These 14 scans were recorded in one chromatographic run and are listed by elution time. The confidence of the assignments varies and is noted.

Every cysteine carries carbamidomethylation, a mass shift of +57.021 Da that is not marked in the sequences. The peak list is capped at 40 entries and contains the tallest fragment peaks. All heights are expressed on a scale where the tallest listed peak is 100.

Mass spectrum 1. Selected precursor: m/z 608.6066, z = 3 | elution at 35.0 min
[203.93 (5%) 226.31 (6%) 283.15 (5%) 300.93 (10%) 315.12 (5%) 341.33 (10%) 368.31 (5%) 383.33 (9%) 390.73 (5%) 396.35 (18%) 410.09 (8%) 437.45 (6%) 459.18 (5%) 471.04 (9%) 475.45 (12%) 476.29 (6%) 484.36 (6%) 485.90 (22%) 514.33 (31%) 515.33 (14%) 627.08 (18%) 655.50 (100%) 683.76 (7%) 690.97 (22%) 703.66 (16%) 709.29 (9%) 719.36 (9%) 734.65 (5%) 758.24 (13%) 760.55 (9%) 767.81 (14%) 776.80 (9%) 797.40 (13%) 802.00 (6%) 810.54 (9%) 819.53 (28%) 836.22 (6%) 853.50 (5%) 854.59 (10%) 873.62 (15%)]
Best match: GEP[Oxidation]GSAGPQGPP[Oxidation]GPSGEEGK
Match probability: 0.70
Lower-ranked matches: GEP[Oxidation]GSAGPQGPPGP[Oxidation]SGEEGK (0.05)
Annotated peaks, assuming the first:
mz,ion
437.45,y9++
485.90,y10++
514.33,y11++
627.08,y13++
655.50,y14++
690.97,y15++
703.66,y7
734.65,y16++
760.55,y8
797.40,b9
802.00,b18-H2O++
819.53,y18++
854.59,b10
873.62,y9

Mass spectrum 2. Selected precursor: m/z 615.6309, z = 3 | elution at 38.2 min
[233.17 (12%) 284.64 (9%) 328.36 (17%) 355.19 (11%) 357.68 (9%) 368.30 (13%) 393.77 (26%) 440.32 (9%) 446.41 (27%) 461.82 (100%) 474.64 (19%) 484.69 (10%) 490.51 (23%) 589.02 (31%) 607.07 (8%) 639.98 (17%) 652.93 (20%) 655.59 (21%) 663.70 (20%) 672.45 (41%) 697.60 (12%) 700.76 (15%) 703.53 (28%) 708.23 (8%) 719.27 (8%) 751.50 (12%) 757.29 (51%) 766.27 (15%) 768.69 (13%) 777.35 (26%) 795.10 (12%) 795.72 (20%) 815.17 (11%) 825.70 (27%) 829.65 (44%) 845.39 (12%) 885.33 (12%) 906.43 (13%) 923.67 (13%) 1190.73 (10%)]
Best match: VGP[Oxidation]P[Oxidation]GPSGNAGPP[Oxidation]GP[Oxidation]P[Oxidation]GPAGK
Match probability: 0.20
Lower-ranked matches: VGP[Oxidation]P[Oxidation]GPSGNAGPP[Oxidation]GPP[Oxidation]GP[Oxidation]AGK (0.15)
Annotated peaks, assuming the first:
mz,ion
328.36,y7++
440.32,b5
461.82,y10++
490.51,y11++
655.59,y7
703.53,y16++
795.72,b9
825.70,y9
845.39,y19++
923.67,b11
1190.73,b14

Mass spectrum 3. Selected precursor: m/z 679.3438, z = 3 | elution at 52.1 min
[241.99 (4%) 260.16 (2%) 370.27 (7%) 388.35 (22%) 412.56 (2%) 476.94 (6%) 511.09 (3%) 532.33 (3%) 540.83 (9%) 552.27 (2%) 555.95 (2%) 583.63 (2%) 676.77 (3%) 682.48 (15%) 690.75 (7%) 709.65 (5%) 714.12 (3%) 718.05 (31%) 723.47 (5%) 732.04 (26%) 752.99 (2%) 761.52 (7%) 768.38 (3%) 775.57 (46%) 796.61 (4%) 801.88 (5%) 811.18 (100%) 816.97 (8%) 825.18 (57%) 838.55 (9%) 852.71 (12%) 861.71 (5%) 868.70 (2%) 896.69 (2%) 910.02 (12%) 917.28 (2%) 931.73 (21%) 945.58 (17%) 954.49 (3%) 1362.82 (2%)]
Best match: GEP[Oxidation]GPRGERGEAGIP[Oxidation]GVP[Oxidation]GAK
Match probability: 0.35
Annotated peaks:
mz,ion
370.27,y4-H2O
388.35,y4
476.94,b9++
714.12,y15++
768.38,a8
775.57,b16++
825.18,b17++
910.02,b19++
945.58,b20++

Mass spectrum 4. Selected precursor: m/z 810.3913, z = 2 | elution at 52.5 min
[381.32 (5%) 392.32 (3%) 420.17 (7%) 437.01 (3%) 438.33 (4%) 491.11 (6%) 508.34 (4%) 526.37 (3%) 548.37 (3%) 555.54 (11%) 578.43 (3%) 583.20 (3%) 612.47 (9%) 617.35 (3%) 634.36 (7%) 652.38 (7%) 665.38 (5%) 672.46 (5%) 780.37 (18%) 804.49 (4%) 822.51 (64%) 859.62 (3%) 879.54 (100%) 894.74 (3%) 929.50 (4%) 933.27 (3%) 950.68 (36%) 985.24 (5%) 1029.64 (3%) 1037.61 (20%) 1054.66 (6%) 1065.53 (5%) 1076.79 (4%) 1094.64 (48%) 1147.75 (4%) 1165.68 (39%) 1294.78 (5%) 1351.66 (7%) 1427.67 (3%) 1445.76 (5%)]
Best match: GPNGEAGSAGPP[Oxidation]GPP[Oxidation]GLR
Match probability: 0.65
Lower-ranked matches: GPNGEAGSAGP[Oxidation]PGPP[Oxidation]GLR (0.05)
Annotated peaks, assuming the first:
mz,ion
438.33,b5-NH3
508.34,b6-H2O
526.37,b6
555.54,y5
612.47,y6
652.38,b8-H2O
780.37,b10-H2O
804.49,y8-H2O
822.51,y8
879.54,y9
950.68,y10
1037.61,y11
1065.53,b13
1094.64,y12
1147.75,y13-H2O
1165.68,y13
1294.78,y14
1351.66,y15
1427.67,b17-H2O
1445.76,b17

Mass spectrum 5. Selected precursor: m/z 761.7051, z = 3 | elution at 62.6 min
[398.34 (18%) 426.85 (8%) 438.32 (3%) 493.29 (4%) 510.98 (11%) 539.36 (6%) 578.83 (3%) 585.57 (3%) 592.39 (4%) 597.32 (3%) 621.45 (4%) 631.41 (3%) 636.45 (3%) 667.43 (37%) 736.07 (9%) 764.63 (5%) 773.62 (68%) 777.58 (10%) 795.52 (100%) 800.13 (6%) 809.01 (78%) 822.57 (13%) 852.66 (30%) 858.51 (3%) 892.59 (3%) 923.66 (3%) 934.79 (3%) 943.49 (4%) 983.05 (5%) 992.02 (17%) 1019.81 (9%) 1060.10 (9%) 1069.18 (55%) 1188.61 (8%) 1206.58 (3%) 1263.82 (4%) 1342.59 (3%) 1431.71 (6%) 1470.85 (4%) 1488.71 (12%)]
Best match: GEGGPP[Oxidation]GVAGPP[Oxidation]GGSGPAGPP[Oxidation]GPQGVK
Match probability: 0.60
Lower-ranked matches: GEGGP[Oxidation]PGVAGPP[Oxidation]GGSGPAGPP[Oxidation]GPQGVK (0.05)
Annotated peaks, assuming the first:
mz,ion
426.85,y9++
493.29,b6-H2O
510.98,y11++
539.36,y12++
585.57,y6
667.43,b8
736.07,b19-H2O++ or y17-H2O++
764.63,y18-H2O++
773.62,y18++
777.58,y8-H2O or b10-H2O
795.52,y8 or b10
800.13,y19-H2O++
809.01,y19++
852.66,y9
858.51,y20++
892.59,b11
923.66,y10
934.79,y22-H2O++
943.49,y22++
992.02,y23++
1019.81,b25++
1060.10,b26-H2O++
1069.18,b26++
1188.61,b15-H2O
1206.58,b15
1263.82,b16
1431.71,b18
1488.71,b19 or y17

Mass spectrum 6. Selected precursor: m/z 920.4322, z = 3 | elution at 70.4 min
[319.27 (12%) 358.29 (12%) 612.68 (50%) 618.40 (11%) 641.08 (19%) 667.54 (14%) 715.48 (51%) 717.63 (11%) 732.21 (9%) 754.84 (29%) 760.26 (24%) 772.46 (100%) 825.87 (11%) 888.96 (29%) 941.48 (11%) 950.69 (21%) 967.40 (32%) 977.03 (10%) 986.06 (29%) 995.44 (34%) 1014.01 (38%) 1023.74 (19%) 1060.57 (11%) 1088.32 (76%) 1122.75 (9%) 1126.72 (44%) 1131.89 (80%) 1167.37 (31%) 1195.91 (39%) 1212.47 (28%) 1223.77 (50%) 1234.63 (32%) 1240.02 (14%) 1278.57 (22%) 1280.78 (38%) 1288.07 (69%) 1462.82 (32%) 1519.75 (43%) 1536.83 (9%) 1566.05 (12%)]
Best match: QGPSGASGERGPP[Oxidation]GPMGPP[Oxidation]GLAGPP[Oxidation]GESGR
Match probability: 0.65
Annotated peaks:
mz,ion
319.27,y3
358.29,y7++
612.68,y13++
618.40,y6
641.08,y14++
715.48,y7
754.84,y16++ or y24+++
760.26,b17-H2O++
772.46,y8
995.44,y21++
1088.32,y23++
1122.75,y24-H2O++
1126.72,y12
1131.89,y24++
1167.37,y25++
1195.91,y26++
1212.47,b27-H2O++
1223.77,y13
1234.63,b14-NH3
1280.78,y14
1288.07,y28++
1536.83,b17
1566.05,y17

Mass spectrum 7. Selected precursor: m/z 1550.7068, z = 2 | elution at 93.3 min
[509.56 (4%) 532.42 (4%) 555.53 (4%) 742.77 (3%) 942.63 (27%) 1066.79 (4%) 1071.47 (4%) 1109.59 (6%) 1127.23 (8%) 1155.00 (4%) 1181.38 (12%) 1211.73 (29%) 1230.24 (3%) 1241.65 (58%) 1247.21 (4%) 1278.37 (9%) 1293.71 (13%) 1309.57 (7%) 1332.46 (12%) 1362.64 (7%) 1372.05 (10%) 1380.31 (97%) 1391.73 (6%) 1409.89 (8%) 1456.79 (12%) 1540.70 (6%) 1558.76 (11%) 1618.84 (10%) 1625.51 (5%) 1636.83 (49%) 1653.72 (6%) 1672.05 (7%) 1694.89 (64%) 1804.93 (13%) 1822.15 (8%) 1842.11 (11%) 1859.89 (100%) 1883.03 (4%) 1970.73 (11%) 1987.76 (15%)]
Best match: GLP[Oxidation]GPP[Oxidation]GAP[Oxidation]GPQGFQGPP[Oxidation]GEP[Oxidation]GEPGASGPM[Oxidation]GPR
Match probability: 0.30
Lower-ranked matches: GLP[Oxidation]GP[Oxidation]PGAP[Oxidation]GPQGFQGPP[Oxidation]GEP[Oxidation]GEP[Oxidation]GASGPMGPR (0.10)
Annotated peaks, assuming the first:
mz,ion
555.53,y5-H2O
942.63,y10
1071.47,y11
1155.00,y24++
1211.73,y25++
1241.65,y13
1247.21,y26++
1278.37,b14
1332.46,y28++
1456.79,y31-H2O++
1540.70,y16
1694.89,y18
1804.93,y19-H2O
1842.11,b20-H2O
1859.89,b20

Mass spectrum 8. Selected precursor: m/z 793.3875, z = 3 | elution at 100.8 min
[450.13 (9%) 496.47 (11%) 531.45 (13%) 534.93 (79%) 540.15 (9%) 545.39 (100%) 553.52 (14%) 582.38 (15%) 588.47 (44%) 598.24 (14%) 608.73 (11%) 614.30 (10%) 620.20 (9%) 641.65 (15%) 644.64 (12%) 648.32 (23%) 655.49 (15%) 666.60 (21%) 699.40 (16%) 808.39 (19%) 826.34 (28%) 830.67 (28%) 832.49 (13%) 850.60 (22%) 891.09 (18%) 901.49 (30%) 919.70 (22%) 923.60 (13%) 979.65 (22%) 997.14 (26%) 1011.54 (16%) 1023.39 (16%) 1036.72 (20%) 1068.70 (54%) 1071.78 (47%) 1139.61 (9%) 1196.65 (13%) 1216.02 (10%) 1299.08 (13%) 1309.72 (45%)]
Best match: no reliable match

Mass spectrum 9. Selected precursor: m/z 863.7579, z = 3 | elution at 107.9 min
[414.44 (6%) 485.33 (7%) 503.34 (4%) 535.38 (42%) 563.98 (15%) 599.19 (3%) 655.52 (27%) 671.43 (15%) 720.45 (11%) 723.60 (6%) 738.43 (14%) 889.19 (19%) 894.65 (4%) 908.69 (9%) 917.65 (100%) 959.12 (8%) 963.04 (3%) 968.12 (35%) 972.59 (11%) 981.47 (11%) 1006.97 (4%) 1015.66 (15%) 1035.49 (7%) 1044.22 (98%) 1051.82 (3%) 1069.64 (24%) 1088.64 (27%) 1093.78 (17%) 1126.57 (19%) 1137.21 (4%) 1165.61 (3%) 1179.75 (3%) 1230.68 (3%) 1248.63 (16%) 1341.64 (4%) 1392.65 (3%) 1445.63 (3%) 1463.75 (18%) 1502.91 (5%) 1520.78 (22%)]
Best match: GSDGSVGPVGPAGPIGSAGPP[Oxidation]GFP[Oxidation]GAP[Oxidation]GPK
Match probability: 0.70
Annotated peaks:
mz,ion
414.44,y4
485.33,y5
503.34,b6
535.38,y11++
563.98,y12++
655.52,y7
671.43,y15++
723.60,b18-H2O++
738.43,b9-H2O
889.19,y20++
894.65,b22++
908.69,y21-H2O++
917.65,y21++
959.12,b23-H2O++
968.12,b23++
972.59,y10
981.47,b12
1015.66,y23++ or b24-H2O++
1044.22,y24++
1069.64,y11
1088.64,b26++
1093.78,y25++
1126.57,y12
1137.21,y26++
1165.61,y27++
1179.75,y13-H2O
1230.68,b15-H2O
1248.63,b15
1341.64,y15
1392.65,b17
1463.75,b18
1520.78,b19

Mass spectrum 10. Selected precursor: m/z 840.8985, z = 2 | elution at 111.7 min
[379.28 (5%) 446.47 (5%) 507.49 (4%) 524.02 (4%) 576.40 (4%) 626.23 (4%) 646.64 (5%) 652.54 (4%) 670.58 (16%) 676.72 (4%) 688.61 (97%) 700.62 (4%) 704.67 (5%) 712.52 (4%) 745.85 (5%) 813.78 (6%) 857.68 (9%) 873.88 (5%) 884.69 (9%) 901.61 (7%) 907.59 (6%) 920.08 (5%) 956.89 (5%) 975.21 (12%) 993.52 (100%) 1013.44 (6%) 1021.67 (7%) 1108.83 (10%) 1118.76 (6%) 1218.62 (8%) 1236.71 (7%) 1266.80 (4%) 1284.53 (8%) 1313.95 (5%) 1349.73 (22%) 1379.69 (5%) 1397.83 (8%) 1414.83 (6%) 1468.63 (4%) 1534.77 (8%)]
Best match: unknown

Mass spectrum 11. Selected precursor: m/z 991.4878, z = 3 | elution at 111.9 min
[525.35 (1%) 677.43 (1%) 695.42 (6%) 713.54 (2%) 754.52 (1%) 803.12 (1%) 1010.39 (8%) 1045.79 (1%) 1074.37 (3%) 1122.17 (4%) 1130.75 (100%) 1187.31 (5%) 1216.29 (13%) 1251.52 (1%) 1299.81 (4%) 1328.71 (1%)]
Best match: GEMGPAGIP[Oxidation]GAP[Oxidation]GLMGARGPP[Oxidation]GPAGANGAP[Oxidation]GLR
Match probability: 0.30
Annotated peaks:
mz,ion
695.42,b8-H2O
1010.39,y22++
1074.37,y24++
1130.75,y25++
1187.31,y26++
1299.81,y29++

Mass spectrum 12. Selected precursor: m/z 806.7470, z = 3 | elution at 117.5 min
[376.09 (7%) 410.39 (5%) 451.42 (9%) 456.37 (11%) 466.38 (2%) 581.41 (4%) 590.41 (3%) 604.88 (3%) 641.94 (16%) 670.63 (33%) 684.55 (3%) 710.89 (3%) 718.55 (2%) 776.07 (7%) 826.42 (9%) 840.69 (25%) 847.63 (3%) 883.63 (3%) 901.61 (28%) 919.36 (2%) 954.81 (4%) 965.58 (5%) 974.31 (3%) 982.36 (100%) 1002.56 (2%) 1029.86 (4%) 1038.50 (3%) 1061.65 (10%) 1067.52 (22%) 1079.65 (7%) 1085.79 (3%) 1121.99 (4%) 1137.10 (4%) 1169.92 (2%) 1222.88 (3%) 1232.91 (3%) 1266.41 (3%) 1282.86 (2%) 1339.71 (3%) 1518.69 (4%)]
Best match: GEVGLP[Oxidation]GLSGPVGPP[Oxidation]GNP[Oxidation]GANGLTGAK
Match probability: 0.35
Lower-ranked matches: GEVGLP[Oxidation]GLSGPVGP[Oxidation]PGNP[Oxidation]GANGLTGAK (0.05)
Annotated peaks, assuming the first:
mz,ion
376.09,y4
451.42,y10++
456.37,b5
641.94,y14++
670.63,y15++
710.89,y16-H2O++
826.42,b9
840.69,y19++
901.61,y10
965.58,b22++
982.36,y22++
1038.50,y23++
1061.65,b12-H2O
1067.52,y24++
1079.65,b12
1282.86,y14
1339.71,y15

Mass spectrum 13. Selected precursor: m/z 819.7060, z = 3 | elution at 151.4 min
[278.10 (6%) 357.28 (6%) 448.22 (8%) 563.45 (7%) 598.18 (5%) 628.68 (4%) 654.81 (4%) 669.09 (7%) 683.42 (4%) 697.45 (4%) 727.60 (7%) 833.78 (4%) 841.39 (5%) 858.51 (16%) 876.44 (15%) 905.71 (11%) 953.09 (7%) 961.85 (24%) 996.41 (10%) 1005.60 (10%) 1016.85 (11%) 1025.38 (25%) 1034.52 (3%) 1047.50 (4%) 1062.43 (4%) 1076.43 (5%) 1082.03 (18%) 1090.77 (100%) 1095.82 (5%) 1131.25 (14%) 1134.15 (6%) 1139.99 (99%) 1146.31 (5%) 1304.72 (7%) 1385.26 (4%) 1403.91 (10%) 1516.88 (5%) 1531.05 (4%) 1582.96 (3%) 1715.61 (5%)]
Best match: TGPCFTVISNQMCQGQLSGIVC
Match probability: 0.90
Calculated monoisotopic mass: 2456.0957 Da
Annotated peaks:
mz,ion
278.10,y2
448.22,y4
669.09,b12++
841.39,b15++
858.51,b8-H2O
876.44,b8
905.71,b16++
953.09,b17-H2O++
961.85,b17++
996.41,b18-H2O++
1005.60,b18++
1025.38,b19-H2O++ or b19-NH3++
1090.77,b20++
1131.25,b21-H2O++
1139.99,b21++

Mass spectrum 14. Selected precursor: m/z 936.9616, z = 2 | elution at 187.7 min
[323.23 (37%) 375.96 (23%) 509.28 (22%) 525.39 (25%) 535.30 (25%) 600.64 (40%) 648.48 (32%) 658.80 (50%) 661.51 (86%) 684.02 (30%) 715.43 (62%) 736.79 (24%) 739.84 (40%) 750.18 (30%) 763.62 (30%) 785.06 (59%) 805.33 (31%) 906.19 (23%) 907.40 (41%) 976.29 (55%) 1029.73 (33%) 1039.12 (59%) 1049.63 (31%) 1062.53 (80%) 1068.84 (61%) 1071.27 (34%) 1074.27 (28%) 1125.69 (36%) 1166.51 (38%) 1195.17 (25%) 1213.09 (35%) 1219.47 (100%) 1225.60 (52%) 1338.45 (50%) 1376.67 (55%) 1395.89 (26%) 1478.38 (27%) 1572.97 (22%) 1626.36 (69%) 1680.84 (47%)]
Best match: [Carbamyl]-IFASQASGFSDALTGMVK
Match probability: 0.40
Annotated peaks:
mz,ion
535.30,y5
648.48,y6
661.51,b6
750.18,y15++
805.33,b8
1068.84,y10
1125.69,y11
1225.60,b12

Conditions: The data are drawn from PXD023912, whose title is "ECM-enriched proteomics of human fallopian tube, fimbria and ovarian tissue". The sample was prepared from Homo sapiens. The sample: material: fimbria; clinical group: healthy; extract: ECM-enriched fraction. Digest: trypsin. MS used: Q Exactive. The fragment scans are low resolution (about ±0.5 m/z).